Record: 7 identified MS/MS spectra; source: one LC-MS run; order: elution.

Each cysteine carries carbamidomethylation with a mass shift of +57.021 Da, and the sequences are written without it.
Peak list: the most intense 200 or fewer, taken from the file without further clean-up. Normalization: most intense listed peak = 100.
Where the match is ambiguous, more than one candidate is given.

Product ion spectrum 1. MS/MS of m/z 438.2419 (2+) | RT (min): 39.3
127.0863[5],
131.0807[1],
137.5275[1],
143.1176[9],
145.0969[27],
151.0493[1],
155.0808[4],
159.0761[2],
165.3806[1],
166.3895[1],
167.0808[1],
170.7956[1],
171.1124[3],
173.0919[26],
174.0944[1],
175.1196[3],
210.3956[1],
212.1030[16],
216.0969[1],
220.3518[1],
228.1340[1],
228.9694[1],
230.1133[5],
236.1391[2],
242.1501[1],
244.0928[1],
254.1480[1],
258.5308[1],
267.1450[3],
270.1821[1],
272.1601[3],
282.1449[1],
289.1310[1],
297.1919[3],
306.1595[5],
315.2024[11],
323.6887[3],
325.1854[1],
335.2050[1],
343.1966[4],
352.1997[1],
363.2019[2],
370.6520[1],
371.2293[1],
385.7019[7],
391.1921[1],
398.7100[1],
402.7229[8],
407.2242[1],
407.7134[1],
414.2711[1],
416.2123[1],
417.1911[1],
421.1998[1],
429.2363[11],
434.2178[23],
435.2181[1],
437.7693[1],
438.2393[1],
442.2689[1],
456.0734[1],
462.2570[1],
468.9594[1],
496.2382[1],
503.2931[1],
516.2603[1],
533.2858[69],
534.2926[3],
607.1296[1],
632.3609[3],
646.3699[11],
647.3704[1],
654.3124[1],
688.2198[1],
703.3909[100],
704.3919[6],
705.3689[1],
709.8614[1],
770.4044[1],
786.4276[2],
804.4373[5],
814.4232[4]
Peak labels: 175.1196 [y1]; 306.1595 [y2]; 434.2178 [y3]; 533.2858 [y4]; 267.1450 [y4^2+]; 646.3699 [y5]; 323.6887 [y5^2+]; 703.3909 [y6]; 352.1997 [y6^2+]; 804.4373 [y7]; 402.7229 [y7^2+]; 173.0919 [b2]; 230.1133 [b3]; 343.1966 [b4]; 442.2689 [b5]; 289.1310 [y2-NH3]; 417.1911 [y3-NH3]; 516.2603 [y4-NH3]; 786.4276 [y7-H2O]; 155.0808 [b2-H2O]; 212.1030 [b3-H2O]; 325.1854 [b4-H2O]; 145.0969 [a2]; 315.2024 [a4]; 414.2711 [a5]; 429.2363 [precursor-H2O^2+]; 438.2393 [precursor^2+]; 131.0807 [internal-TG-CO]; 143.1176 [internal-GI-CO]; 159.0761 [internal-TG]; 171.1124 [internal-GI]; 228.1340 [internal-VQ]; 254.1480 [internal-TGI-H2O]; 270.1821 [internal-GIV]; 272.1601 [internal-TGI]; 371.2293 [internal-TGIV]; 174.0944 [b2 isotope]; 435.2181 [y3 isotope]; 534.2926 [y4 isotope]; 647.3704 [y5 isotope]; 704.3919 [y6 isotope]
Proposed sequence: ATGIVQMR
Reliability: almost certain
PTMs: none; Matched intensity: 88%; Protein match: Pre-mRNA-splicing factor sap145 (sap145, Q9UUI3); Observed mass: 874.469 Da

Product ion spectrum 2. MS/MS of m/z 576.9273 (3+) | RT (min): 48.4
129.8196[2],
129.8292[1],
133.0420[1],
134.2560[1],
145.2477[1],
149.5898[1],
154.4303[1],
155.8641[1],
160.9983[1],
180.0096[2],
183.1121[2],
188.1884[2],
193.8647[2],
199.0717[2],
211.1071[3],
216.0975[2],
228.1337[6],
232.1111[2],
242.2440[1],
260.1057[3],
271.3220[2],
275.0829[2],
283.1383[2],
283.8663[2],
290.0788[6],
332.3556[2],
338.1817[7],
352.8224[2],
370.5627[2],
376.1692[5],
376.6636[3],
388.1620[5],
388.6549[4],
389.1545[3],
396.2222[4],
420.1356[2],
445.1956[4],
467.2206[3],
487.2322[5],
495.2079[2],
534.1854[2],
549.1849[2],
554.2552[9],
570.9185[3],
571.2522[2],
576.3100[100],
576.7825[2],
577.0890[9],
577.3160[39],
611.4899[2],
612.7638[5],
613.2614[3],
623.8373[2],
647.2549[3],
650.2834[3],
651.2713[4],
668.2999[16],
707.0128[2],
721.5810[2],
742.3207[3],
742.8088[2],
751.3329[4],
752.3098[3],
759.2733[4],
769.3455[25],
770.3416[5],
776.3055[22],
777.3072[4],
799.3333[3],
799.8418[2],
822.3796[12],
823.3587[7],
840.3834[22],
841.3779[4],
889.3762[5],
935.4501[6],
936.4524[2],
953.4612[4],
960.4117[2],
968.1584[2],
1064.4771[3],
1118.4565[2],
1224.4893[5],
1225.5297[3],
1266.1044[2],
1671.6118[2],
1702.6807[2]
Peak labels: 338.1817 [y2]; 467.2206 [y3]; 554.2552 [y4]; 668.2999 [y5]; 769.3455 [y6]; 840.3834 [y7]; 953.4612 [y8]; 751.3329 [y12^2+]; 228.1337 [b2]; 388.1620 [b3]; 487.2322 [b4]; 647.2549 [b5]; 776.3055 [b6]; 889.3762 [b7]; 960.4117 [b8]; 650.2834 [y5-H2O]; 651.2713 [y5-NH3]; 752.3098 [y6-NH3]; 376.1692 [y6-H2O^2+]; 376.6636 [y6-NH3^2+]; 822.3796 [y7-H2O]; 823.3587 [y7-NH3]; 935.4501 [y8-H2O]; 1225.5297 [y10-NH3]; 612.7638 [y10-H2O^2+]; 742.3207 [y12-H2O^2+]; 742.8088 [y12-NH3^2+]; 799.3333 [y13-H2O^2+]; 211.1071 [b2-NH3]; 759.2733 [b6-NH3]; 570.9185 [precursor-H2O^3+]; 216.0975 [internal-TN]; 232.1111 [internal-CV-CO]; 260.1057 [internal-CV]; 290.0788 [internal-CE]; 420.1356 [internal-CVC]; 133.0420 [C(cam) immonium]; 571.2522 [precursor-H2O^3+ isotope]; 613.2614 [y10-H2O^2+ isotope]; 777.3072 [b6 isotope]; 799.8418 [y13-H2O^2+ isotope]; 936.4524 [y8-H2O isotope]
Proposed sequence: INCVCELATNSEYR
Reliability: almost certain
PTMs: only the fixed ones; Matched intensity: 50%; Protein match: Elongator complex protein 2 (elp2, O94533); Observed mass: 1727.760 Da

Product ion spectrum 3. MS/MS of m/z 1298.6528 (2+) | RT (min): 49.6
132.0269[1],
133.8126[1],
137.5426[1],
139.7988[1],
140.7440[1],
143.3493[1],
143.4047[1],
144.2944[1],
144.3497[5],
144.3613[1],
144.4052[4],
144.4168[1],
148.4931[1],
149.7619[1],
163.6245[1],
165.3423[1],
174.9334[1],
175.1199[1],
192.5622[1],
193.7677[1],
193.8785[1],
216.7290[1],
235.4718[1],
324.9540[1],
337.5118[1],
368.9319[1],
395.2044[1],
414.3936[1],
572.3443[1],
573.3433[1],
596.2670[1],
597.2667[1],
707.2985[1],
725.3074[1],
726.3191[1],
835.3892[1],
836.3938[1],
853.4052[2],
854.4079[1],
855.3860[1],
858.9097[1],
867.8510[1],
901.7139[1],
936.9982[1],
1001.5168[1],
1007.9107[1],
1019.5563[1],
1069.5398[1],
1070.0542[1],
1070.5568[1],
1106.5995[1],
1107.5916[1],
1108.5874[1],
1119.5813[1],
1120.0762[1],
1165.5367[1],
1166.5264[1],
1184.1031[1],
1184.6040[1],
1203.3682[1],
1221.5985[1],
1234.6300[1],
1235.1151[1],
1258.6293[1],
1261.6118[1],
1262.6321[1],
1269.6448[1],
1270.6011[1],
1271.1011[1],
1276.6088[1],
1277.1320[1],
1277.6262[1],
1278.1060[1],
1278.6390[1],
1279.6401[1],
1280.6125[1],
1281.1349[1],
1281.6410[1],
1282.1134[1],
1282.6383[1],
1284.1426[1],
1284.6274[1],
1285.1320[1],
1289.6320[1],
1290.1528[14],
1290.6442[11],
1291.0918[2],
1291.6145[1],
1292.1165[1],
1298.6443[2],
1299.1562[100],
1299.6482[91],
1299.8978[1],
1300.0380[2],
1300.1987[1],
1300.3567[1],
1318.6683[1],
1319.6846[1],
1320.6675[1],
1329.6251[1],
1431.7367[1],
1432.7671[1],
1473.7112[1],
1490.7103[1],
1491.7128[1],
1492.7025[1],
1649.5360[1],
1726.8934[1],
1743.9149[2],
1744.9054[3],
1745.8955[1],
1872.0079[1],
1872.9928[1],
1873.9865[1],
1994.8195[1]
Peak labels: 175.1199 [y1]; 572.3443 [y5]; 1019.5563 [y9]; 1106.5995 [y10]; 1221.5985 [y11]; 1318.6683 [y12]; 1431.7367 [y13]; 1743.9149 [y16]; 1872.0079 [y17]; 1069.5398 [y19^2+]; 596.2670 [b5]; 725.3074 [b6]; 853.4052 [b7]; 1165.5367 [b10]; 1278.6390 [b11]; 1490.7103 [b13]; 1726.8934 [y16-NH3]; 707.2985 [b6-H2O]; 835.3892 [b7-H2O]; 1261.6118 [b11-NH3]; 1473.7112 [b13-NH3]; 1289.6320 [precursor-H2O^2+]; 1290.1528 [precursor-NH3^2+]; 1298.6443 [precursor^2+]; 395.2044 [internal-HEK]; 573.3433 [y5 isotope]; 597.2667 [b5 isotope]; 836.3938 [b7-H2O isotope]; 854.4079 [b7 isotope]; 1279.6401 [b11 isotope]; 1290.6442 [precursor-NH3^2+ isotope]; 1491.7128 [b13 isotope]
Proposed sequence: ETEVHEKPSQLPDSGLNYGLNIR
Reliability: highly likely
PTMs: none; Matched intensity: 16%; Protein match: Pre-mRNA-splicing factor cwf28 (cwf28, O43031); Observed mass: 2595.291 Da

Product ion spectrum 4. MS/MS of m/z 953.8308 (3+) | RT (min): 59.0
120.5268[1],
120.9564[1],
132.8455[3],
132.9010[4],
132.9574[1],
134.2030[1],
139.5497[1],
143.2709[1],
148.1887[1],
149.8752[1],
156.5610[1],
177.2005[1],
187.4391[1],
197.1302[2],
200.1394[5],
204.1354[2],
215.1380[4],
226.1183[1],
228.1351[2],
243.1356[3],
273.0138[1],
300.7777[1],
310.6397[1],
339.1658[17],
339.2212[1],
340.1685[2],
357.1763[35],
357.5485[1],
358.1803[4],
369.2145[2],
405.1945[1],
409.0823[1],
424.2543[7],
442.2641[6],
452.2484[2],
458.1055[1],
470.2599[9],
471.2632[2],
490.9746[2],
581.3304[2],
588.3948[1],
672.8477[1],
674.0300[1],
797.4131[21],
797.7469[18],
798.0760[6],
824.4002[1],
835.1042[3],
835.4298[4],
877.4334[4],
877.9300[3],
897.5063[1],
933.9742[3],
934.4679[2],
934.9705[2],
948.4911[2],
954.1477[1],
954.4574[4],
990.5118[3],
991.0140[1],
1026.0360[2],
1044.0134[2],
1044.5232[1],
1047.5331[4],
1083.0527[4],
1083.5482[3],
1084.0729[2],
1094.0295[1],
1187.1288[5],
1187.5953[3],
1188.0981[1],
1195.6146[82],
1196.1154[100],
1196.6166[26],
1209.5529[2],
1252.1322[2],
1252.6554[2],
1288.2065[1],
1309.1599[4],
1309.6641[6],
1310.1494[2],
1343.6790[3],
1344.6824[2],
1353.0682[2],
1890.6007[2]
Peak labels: 204.1354 [y2]; 581.3304 [y5]; 1343.6790 [y12]; 877.4334 [y15^2+]; 933.9742 [y16^2+]; 990.5118 [y17^2+]; 1026.0360 [y18^2+]; 1083.0527 [y19^2+]; 1195.6146 [y21^2+]; 1252.1322 [y22^2+]; 835.1042 [y22^3+]; 1309.1599 [y23^2+]; 243.1356 [b2]; 357.1763 [b3]; 470.2599 [b4]; 339.1658 [b3-H2O]; 452.2484 [b4-H2O]; 215.1380 [a2]; 442.2641 [a4]; 200.1394 [internal-IN-CO]; 226.1183 [internal-PQ]; 228.1351 [internal-IN]; 340.1685 [b3-H2O isotope]; 358.1803 [b3 isotope]; 471.2632 [b4 isotope]; 877.9300 [y15^2+ isotope]; 934.4679 [y16^2+ isotope]; 934.9705 [y16^2+ 2nd isotope]; 991.0140 [y17^2+ isotope]; 1083.5482 [y19^2+ isotope]; 1196.1154 [y21^2+ isotope]; 1196.6166 [y21^2+ 2nd isotope]; 1309.6641 [y23^2+ isotope]; 1344.6824 [y12 isotope]
Proposed sequence: EINIPQNALISWHPEHANTLYITGK
Reliability: highly likely
PTMs: none; Matched intensity: 73%; Protein match: Elongator complex protein 1 (elp1, O59704); Observed mass: 2858.471 Da

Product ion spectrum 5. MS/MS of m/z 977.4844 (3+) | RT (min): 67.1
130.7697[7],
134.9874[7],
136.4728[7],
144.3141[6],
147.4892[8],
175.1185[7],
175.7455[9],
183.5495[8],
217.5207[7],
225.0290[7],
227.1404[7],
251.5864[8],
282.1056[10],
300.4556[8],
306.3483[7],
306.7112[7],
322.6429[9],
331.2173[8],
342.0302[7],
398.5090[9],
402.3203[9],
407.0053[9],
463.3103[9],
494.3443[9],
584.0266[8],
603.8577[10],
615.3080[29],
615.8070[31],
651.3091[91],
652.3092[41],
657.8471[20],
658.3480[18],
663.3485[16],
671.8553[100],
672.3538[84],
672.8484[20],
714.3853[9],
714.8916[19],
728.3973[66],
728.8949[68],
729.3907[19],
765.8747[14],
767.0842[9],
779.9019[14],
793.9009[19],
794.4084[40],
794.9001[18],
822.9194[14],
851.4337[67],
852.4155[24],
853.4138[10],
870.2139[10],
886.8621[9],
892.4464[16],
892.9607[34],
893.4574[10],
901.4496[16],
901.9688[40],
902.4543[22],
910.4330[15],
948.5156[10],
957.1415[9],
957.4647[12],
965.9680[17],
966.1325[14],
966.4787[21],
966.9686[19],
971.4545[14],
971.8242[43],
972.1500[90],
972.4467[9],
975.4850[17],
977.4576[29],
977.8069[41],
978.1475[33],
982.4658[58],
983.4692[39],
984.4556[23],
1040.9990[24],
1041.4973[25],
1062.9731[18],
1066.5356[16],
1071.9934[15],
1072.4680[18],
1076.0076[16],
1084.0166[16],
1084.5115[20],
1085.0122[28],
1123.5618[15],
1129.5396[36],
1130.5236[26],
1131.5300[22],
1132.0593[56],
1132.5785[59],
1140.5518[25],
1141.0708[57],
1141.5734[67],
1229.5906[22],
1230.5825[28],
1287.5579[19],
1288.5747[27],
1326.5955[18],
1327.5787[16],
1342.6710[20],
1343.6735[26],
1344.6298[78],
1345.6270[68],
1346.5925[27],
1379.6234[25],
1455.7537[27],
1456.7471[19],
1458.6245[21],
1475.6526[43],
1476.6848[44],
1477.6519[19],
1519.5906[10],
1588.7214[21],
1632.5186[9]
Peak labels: 175.1185 [y1]; 651.3091 [y5]; 851.4337 [y7]; 982.4658 [y8]; 1129.5396 [y9]; 1230.5825 [y10]; 615.8070 [y10^2+]; 1344.6298 [y12]; 1475.6526 [y13]; 1588.7214 [y14]; 1066.5356 [b10]; 1229.5906 [b11]; 615.3080 [b11^2+]; 1342.6710 [b12]; 671.8553 [b12^2+]; 1455.7537 [b13]; 728.3973 [b13^2+]; 793.9009 [b14^2+]; 901.4496 [b17^2+]; 1084.0166 [b20^2+]; 1140.5518 [b21^2+]; 1326.5955 [y12-H2O]; 1327.5787 [y12-NH3]; 1458.6245 [y13-NH3]; 663.3485 [b12-NH3^2+]; 892.4464 [b17-H2O^2+]; 892.9607 [b17-NH3^2+]; 1132.0593 [b21-NH3^2+]; 971.8242 [precursor-NH3^3+]; 652.3092 [y5 isotope]; 672.3538 [b12^2+ isotope]; 728.8949 [b13^2+ isotope]; 729.3907 [b13^2+ 2nd isotope]; 893.4574 [b17-NH3^2+ isotope]; 972.1500 [precursor-NH3^3+ isotope]; 983.4692 [y8 isotope]; 1084.5115 [b20^2+ isotope]; 1085.0122 [b20^2+ 2nd isotope]; 1343.6735 [b12 isotope]; 1345.6270 [y12 isotope]; 1456.7471 [b13 isotope]
Proposed sequence: SLGHTVDKVEYIIMGGTFMSLPESYR
Reliability: highly likely
PTMs: none; Matched intensity: 54%; Protein match: Elongator complex protein 3 (elp3, O14023); Observed mass: 2929.431 Da

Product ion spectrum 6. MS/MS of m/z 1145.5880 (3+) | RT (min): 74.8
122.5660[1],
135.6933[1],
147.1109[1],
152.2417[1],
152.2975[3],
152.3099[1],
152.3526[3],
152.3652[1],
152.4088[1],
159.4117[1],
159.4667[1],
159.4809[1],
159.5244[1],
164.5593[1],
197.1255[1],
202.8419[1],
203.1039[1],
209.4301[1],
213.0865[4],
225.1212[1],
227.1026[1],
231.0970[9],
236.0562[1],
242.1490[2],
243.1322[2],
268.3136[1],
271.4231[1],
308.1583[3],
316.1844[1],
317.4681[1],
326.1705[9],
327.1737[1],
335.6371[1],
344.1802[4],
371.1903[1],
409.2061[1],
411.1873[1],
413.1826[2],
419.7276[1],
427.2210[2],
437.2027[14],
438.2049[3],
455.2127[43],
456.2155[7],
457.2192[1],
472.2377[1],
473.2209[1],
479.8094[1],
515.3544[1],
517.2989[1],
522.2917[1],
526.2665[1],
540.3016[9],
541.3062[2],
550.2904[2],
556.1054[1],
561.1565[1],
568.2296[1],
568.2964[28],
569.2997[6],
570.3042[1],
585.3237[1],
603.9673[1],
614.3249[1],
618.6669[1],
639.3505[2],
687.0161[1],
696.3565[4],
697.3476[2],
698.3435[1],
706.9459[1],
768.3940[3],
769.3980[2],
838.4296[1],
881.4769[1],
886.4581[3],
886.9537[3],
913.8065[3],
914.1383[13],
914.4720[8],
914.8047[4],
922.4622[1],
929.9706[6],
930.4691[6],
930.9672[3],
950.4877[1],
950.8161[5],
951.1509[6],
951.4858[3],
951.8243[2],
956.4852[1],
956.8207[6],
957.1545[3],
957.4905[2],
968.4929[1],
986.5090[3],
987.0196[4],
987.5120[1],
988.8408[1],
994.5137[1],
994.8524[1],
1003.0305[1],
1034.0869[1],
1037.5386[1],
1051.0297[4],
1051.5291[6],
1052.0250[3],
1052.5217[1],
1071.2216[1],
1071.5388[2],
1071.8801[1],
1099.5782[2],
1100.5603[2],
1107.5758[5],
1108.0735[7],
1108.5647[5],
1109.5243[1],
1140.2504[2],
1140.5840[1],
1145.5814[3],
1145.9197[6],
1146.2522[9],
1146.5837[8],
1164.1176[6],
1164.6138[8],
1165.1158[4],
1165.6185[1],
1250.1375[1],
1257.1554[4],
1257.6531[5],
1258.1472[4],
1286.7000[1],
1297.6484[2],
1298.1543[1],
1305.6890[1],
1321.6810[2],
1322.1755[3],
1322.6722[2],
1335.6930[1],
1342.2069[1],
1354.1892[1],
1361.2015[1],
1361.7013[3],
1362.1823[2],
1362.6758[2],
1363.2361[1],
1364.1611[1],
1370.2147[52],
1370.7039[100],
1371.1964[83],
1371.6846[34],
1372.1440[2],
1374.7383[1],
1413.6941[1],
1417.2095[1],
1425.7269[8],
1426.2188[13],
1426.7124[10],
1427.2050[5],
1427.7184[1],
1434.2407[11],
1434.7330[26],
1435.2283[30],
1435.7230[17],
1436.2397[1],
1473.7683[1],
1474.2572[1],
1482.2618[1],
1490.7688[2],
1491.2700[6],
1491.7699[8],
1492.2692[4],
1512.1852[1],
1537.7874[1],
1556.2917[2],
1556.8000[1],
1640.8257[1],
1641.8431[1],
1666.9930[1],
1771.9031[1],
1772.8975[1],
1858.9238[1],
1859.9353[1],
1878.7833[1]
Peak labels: 147.1109 [y1]; 517.2989 [y4]; 1099.5782 [y9]; 550.2904 [y9^2+]; 614.3249 [y10^2+]; 1374.7383 [y11]; 1537.7874 [y12]; 1771.9031 [y14]; 886.4581 [y14^2+]; 1858.9238 [y15]; 929.9706 [y15^2+]; 986.5090 [y16^2+]; 1051.0297 [y17^2+]; 1107.5758 [y18^2+]; 1164.1176 [y19^2+]; 1257.1554 [y20^2+]; 1321.6810 [y21^2+]; 1370.2147 [y22^2+]; 1434.2407 [y23^2+]; 1490.7688 [y24^2+]; 225.1212 [b2]; 326.1705 [b3]; 455.2127 [b4]; 568.2964 [b5]; 696.3565 [b6]; 922.4622 [b8]; 1361.2015 [y22-H2O^2+]; 1361.7013 [y22-NH3^2+]; 1425.7269 [y23-NH3^2+]; 1482.2618 [y24-NH3^2+]; 308.1583 [b3-H2O]; 437.2027 [b4-H2O]; 197.1255 [a2]; 427.2210 [a4]; 540.3016 [a5]; 1145.5814 [precursor^3+]; 203.1039 [internal-TE-CO]; 213.0865 [internal-TE-H2O]; 227.1026 [internal-PE]; 231.0970 [internal-TE]; 242.1490 [internal-IQ]; 243.1322 [internal-EI]; 344.1802 [internal-ITE]; 371.1903 [internal-EIQ]; 413.1826 [internal-PEW]; 472.2377 [internal-TEIQ]; 526.2665 [internal-PEWL]; 639.3505 [internal-PEWLL]; 768.3940 [internal-PEWLLE]; 327.1737 [b3 isotope]; 438.2049 [b4-H2O isotope]; 456.2155 [b4 isotope]; 457.2192 [b4 2nd isotope]; 541.3062 [a5 isotope]; 569.2997 [b5 isotope]; 570.3042 [b5 2nd isotope]; 769.3980 [internal-PEWLLE isotope]; 886.9537 [y14^2+ isotope]; 930.4691 [y15^2+ isotope]; 930.9672 [y15^2+ 2nd isotope]; 987.0196 [y16^2+ isotope]; 1051.5291 [y17^2+ isotope]; 1052.0250 [y17^2+ 2nd isotope]; 1052.5217 [y17^2+ 3rd isotope]; 1108.0735 [y18^2+ isotope]; 1145.9197 [precursor^3+ isotope]; 1146.2522 [precursor^3+ 2nd isotope]; 1146.5837 [precursor^3+ 3rd isotope]; 1164.6138 [y19^2+ isotope]; 1165.1158 [y19^2+ 2nd isotope]; 1165.6185 [y19^2+ 3rd isotope]; 1257.6531 [y20^2+ isotope]; 1258.1472 [y20^2+ 2nd isotope]; 1322.1755 [y21^2+ isotope]; 1322.6722 [y21^2+ 2nd isotope]; 1426.2188 [y23-NH3^2+ isotope]; 1426.7124 [y23-NH3^2+ 2nd isotope]; 1427.2050 [y23-NH3^2+ 3rd isotope]; 1434.7330 [y23^2+ isotope]; 1435.2283 [y23^2+ 2nd isotope]; 1435.7230 [y23^2+ 3rd isotope]; 1491.2700 [y24^2+ isotope]; 1491.7699 [y24^2+ 2nd isotope]; 1492.2692 [y24^2+ 3rd isotope]; 1772.8975 [y14 isotope]; 1859.9353 [y15 isotope]
Proposed sequence: [Gln->pyro-Glu]-QITEIQPEWLLEISPHYFKPENIEELQK
Reliability: almost certain
PTMs: cyclisation to pyroglutamate on the N-terminus; Matched intensity: 58%; Protein match: Pre-mRNA-splicing factor ATP-dependent RNA helicase-like protein cdc28 (cdc28, Q10752); Observed mass: 3433.742 Da

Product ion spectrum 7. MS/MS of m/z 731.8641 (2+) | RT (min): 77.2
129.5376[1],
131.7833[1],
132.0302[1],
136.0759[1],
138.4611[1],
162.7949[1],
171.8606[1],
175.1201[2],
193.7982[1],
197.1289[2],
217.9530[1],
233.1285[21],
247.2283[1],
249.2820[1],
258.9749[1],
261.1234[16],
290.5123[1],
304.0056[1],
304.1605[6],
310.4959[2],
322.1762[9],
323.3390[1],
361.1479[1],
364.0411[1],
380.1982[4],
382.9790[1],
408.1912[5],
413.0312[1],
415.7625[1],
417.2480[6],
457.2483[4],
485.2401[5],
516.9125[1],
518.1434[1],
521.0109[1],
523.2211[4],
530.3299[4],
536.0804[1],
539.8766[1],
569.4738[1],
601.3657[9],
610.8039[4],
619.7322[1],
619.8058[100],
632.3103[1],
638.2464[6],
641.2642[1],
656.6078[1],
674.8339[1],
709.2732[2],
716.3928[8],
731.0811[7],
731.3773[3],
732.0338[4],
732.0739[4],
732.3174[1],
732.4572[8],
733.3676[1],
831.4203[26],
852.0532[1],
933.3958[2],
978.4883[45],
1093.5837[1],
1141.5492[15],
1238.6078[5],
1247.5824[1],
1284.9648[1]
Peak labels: 175.1201 [y1]; 304.1605 [y2]; 417.2480 [y3]; 530.3299 [y4]; 601.3657 [y5]; 716.3928 [y6]; 831.4203 [y7]; 978.4883 [y8]; 1141.5492 [y9]; 1238.6078 [y10]; 619.8058 [y10^2+]; 322.1762 [b3]; 485.2401 [b4]; 632.3103 [b5]; 933.3958 [b8]; 610.8039 [y10-H2O^2+]; 197.1289 [a2]; 233.1285 [internal-PY-CO]; 261.1234 [internal-PY]; 408.1912 [internal-PYF]; 523.2211 [internal-PYFD]; 638.2464 [internal-PYFDD]; 136.0759 [Y immonium]
Proposed sequence: [Gln->pyro-Glu]-QIPYFDDALIER
Reliability: almost certain
PTMs: cyclisation to pyroglutamate on the N-terminus; Matched intensity: 79%; Protein match: Pre-mRNA-splicing factor brr2 (brr2, Q9UT24); Observed mass: 1461.714 Da

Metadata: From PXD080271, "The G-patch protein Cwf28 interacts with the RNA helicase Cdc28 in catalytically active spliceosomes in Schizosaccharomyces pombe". Sample origin: Schizosaccharomyces pombe. Conditions of this sample: strain: h- cwf28-TAP::KanMX4; genotype: Cwf28 C-terminally TAP-tagged; material: tandem affinity purification eluate from cells; treatment: bait: Cwf28-TAP; medium: YE + 5S, 32 °C; extract: tandem affinity purification, tryptic digest. Digested with trypsin. Instrument: LTQ Orbitrap Elite (fragmentation by HCD).